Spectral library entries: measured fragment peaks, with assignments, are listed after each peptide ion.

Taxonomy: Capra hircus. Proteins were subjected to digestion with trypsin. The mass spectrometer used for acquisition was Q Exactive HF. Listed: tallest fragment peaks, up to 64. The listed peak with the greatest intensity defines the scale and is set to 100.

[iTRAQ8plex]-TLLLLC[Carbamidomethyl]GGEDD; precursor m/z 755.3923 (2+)
133.043 25 C(cam) immonium
134.045 29 y(1)
145.100 22
171.455 17
171.488 15
171.560 24
201.181 16
218.061 17 internal-C[Carbamidomethyl]G
227.432 68
249.072 28 y(2)
254.845 12
275.080 20 internal-C[Carbamidomethyl]GG
338.292 13
339.101 14
388.242 17
406.254 29 b(1)
418.293 19
501.340 16 b(2)-H2O
519.342 42 b(2)
604.431 25 a(3)
632.427 100 b(3)
745.506 62 b(4)
Confidence: 99%

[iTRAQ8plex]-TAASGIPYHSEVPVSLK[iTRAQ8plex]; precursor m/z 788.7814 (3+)
110.071 100 H immonium
141.091 7
145.100 11
147.109 11
149.117 4
159.105 4
163.111 5
169.134 7 internal-VP-CO
197.129 5 internal-VP
201.182 21
203.183 14
205.191 8
207.088 4 internal-HS-H2O
219.192 14
221.195 10
223.200 5
225.098 9 internal-HS
233.129 7
284.158 5 internal-PVS
305.210 9 whole tag
306.120 4
337.690 5
354.141 8 internal-HSE
370.188 6
388.244 6
398.188 8
406.257 10 b(1)
415.237 4
416.156 4
418.296 6
451.315 26 y(1)
453.207 6 internal-HSEV
467.205 4
477.294 10 b(2)
485.213 5 internal-PYHS
519.343 6
543.351 4
548.331 12 b(3)
564.398 7 y(2)
587.827 7
596.243 8
601.825 11 b(9)++
614.255 9 internal-PYHSE
635.360 9 b(4)
636.335 10 b(10)-H2O++
645.339 13 b(10)++
651.430 18 y(3)
674.373 10 b(5)-H2O
691.390 6
692.384 55 b(5)
695.861 5
700.860 9 b(11)-H2O++
709.864 10 b(11)++
713.323 7 internal-PYHSEV
750.500 4 y(4)
777.473 19 a(6)
804.466 5
805.468 68 b(6)
847.551 42 y(5)
902.522 5 b(7)
946.628 5 y(6)
1037.594 6 a(8)
1065.586 24 b(8)
1162.696 4 y(8)
Confidence: 99%

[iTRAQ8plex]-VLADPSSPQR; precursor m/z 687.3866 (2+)
101.071 3 Q immonium
110.072 2
127.086 1
139.087 1
141.094 4
141.105 1
143.104 2
145.100 4
147.110 6
149.117 2
155.082 1
157.097 3
158.094 1 y(1)-NH3
159.104 2
163.112 2
163.698 1
165.253 1
171.077 2
175.119 13 y(1)
201.182 8
203.185 5
205.190 3
219.192 3
221.195 3
223.201 1
226.119 7 internal-PQ
227.428 3
243.146 2
254.115 2 internal-PSS-H2O
272.127 1 internal-PSS
286.153 1 y(2)-NH3
304.222 2
305.210 5
323.217 2
340.199 3
362.225 1
366.179 2
376.281 4
383.204 14 y(3)-NH3
400.231 5 y(3)
403.279 5
404.278 19 b(1)
418.295 2
470.236 3 y(4)-NH3
487.263 2 y(4)
516.356 2
517.366 6 b(2)
574.302 2
588.400 2 b(3)
611.308 2
641.336 3
653.334 3 y(6)-H2O
654.319 8 y(6)-NH3
671.347 100 y(6)
677.843 2
702.414 2
703.424 9 b(4)
769.346 1 y(7)-NH3
857.412 4 y(8)
970.496 10 y(9)
1032.450 1
1068.533 2
1069.571 12
1209.635 1
Confidence: 99%

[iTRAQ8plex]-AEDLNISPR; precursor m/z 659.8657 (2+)
101.071 13
141.091 9
141.103 7
143.103 6
145.101 14
147.109 17
159.103 7
163.111 9
165.118 7
175.119 9 y(1)
201.182 25
203.184 14
205.190 5
219.192 10
221.194 6
255.145 19 y(2)-NH3
272.171 10 y(2)
305.209 7
342.177 6 y(3)-NH3
359.204 7 y(3)
372.742 8
376.246 12 b(1)
386.741 48
395.746 7
408.263 5
421.255 9
440.278 21
443.753 5
444.254 100
458.767 26
472.278 7
472.765 62
499.296 5
505.287 5 b(2)
508.301 32
522.299 24
581.835 17
583.299 19
595.833 5
620.314 19 b(3)
630.374 6
632.385 5
640.320 6
699.415 31 y(6)
711.399 7
733.396 7 b(4)
739.386 8
741.391 8
745.402 11
747.415 10
772.477 8
814.440 11 y(7)
847.441 19 b(5)
858.468 5
887.502 8
903.486 5
943.482 11 y(8)
944.516 5
1014.520 49
1015.549 7
1100.546 5
1154.611 6
1172.620 9
1176.624 10
Confidence: 99%

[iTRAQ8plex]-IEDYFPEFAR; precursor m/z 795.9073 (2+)
110.071 16
112.087 9 R-NH3 immonium
136.076 41 Y immonium
139.087 11
141.093 17
143.104 17
145.101 33
147.109 36
149.117 12
158.093 15 y(1)-NH3
159.104 12
163.112 24
165.118 9
175.119 71 y(1)
191.104 19
199.108 14
201.181 56
203.183 36
205.191 15
219.191 23
221.194 13
227.102 43
227.422 13
229.129 10 y(2)-NH3
245.077 10
246.157 11 y(2)
304.225 21
305.206 28
358.161 11
374.172 34 internal-FPE
376.198 21 y(3)-NH3
390.298 14 a(1)
393.225 40 y(3)
418.293 48 b(1)
445.206 16 internal-PEFA
451.315 12
547.336 15 b(2)
559.289 8
585.279 8
602.290 30 y(5)-NH3
603.304 19
619.318 47 y(5)
662.365 44 b(3)
766.386 14 y(6)
767.391 16
798.444 9
825.424 14 b(4)
929.450 59 y(7)
930.454 100
944.498 8 a(5)
972.482 8 b(5)
973.497 11
1044.474 14 y(8)
1045.480 29
1156.517 11
1173.522 14 y(9)
1174.525 53
1286.590 12
1287.606 95
1373.631 8
1427.697 9
1431.700 12
1445.719 15
1449.714 11
Confidence: 99%

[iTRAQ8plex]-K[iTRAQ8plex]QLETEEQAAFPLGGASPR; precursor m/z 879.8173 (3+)
141.104 10
143.109 14
145.100 13
147.108 13
165.118 7
171.223 7
175.119 15 y(1)
183.149 16 internal-PL-CO
201.183 40
203.184 18
205.191 17
211.145 12 internal-PL
219.192 21
221.195 18
223.202 11
227.417 13
227.441 7
255.146 28 y(2)-NH3
268.168 10
305.211 7 whole tag
342.124 7
369.256 21 b(1)++
377.714 15 y(8)++
433.284 49 b(2)++
462.331 9
475.827 10
483.262 8
489.827 22 b(3)++
544.283 29 y(6)
554.349 34 b(4)++
595.868 13 b(5)-H2O++
596.357 8 b(5)-NH3++
605.378 19
655.387 13
657.370 19 y(7)
660.379 12
662.411 8
669.395 40 b(6)++
724.901 11 b(7)-H2O++
733.916 35 b(7)++
737.519 10 b(1)
742.427 19
742.937 18
754.419 100 y(8)
789.444 13 b(8)-NH3++
791.458 9
797.943 34 b(8)++
824.956 8 b(9)-NH3++
833.467 20 b(9)++
901.492 24 y(9)
904.540 10
972.525 33 y(10)
978.634 9
1043.566 25 y(11)
1154.611 10 y(12)-NH3
1171.643 11 y(12)
1773.859 8
Confidence: 99%